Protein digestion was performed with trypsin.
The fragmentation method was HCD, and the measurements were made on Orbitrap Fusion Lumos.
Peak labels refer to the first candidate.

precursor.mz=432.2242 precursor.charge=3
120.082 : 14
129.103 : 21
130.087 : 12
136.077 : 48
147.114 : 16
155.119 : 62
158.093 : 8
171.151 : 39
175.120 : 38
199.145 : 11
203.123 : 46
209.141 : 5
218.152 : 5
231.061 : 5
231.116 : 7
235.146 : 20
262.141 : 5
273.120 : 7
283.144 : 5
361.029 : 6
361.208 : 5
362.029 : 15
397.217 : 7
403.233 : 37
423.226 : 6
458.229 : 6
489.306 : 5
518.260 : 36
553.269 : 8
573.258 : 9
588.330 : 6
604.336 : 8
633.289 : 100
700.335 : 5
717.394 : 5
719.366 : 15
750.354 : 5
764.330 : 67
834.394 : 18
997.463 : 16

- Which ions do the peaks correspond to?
  y1 147.11
y2 262.14
y3 361.21
y4 489.31
y5 604.34
y6 719.37
y7 834.39
y8 997.46
b2 199.15
y1-18 129.10
y1-17 130.09
a2 171.15
int(N(+0.98)DKV) 458.23
immonium Y 136.08

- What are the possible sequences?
  VVVYDN(+0.98)DKVDK (prob. 0.99)

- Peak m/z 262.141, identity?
  For m/z 262.141, the assignment is y2: the last 2 residues (DK), charge 1+.

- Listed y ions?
  y1, y2, y3, y4, y5, y6, y7 and y8.

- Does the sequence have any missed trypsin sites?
  After K8; 1 in total.